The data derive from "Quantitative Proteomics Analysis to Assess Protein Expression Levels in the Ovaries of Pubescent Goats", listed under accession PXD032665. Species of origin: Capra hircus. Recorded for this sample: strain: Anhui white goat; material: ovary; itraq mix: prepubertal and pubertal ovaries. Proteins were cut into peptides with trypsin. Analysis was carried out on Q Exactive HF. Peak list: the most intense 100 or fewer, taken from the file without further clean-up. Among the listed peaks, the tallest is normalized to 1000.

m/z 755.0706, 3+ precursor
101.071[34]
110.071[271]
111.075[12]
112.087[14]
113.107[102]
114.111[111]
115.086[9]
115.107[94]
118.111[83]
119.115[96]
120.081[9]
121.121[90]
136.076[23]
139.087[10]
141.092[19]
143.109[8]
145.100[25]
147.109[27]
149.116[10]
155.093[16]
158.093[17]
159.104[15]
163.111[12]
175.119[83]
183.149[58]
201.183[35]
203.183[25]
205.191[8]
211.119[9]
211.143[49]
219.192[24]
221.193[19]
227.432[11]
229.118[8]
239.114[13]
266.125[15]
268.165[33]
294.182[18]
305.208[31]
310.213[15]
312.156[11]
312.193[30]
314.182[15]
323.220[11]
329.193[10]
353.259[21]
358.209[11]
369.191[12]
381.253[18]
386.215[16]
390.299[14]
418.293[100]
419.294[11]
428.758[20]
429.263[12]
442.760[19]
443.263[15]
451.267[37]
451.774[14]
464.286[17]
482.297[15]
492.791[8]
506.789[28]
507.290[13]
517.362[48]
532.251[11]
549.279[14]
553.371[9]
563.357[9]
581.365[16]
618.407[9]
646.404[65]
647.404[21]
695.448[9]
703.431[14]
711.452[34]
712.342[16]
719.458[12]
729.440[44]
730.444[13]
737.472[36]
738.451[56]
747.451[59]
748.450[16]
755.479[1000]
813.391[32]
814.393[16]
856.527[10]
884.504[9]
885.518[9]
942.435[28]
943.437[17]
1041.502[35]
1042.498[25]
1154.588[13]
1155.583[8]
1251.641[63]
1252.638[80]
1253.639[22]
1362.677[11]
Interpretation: [iTRAQ8plex]-IVETHQPIVETYYGPGR (prob. 0.99)
Mods: an iTRAQ 8-plex tag on the N-terminus | Theoretical neutral mass: 2262.1951 Da | Share of listed intensity explained: 54% | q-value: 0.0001 | Measured neutral mass: 2262.190 Da | Residues the ladder does not order: P15-G16
Peak labels: immonium Q at 101.071, immonium H at 110.071, immonium H isotope at 111.075, immonium R-NH3 at 112.087, reporter ion at 113.107, reporter ion at 114.111, reporter ion at 115.107, reporter ion at 118.111, reporter ion at 119.115, reporter ion at 121.121, immonium Y at 136.076, y1-NH3 at 158.093, y1 at 175.119, internal PI-CO at 183.149, internal TH-CO at 211.119, internal PI at 211.143, internal VE at 229.118, internal TH at 239.114, internal HQ at 266.125, internal PIV at 310.213, y3 at 329.193, y4-NH3 at 369.191, y4 at 386.215, a1 at 390.299, b1 at 418.293, b1 isotope at 419.294, b5 2+ at 442.760, b5 2+ isotope at 443.263, b6 2+ at 506.789, b6 2+ isotope at 507.290, b2 at 517.362, y5-NH3 at 532.251, y5 at 549.279, a3 at 618.407, b3 at 646.404, b3 isotope at 647.404, y6 at 712.342, a4 at 719.458, b4-H2O at 729.440, b4-H2O isotope at 730.444, b4 at 747.451, b4 isotope at 748.450, y7 at 813.391, y7 isotope at 814.393, b5 at 884.504, y8 at 942.435, y8 isotope at 943.437, y9 at 1041.502, y9 isotope at 1042.498, y10 at 1154.588, y10 isotope at 1155.583, y11 at 1251.641, y11 isotope at 1252.638, y11 2nd isotope at 1253.639, y12-NH3 at 1362.677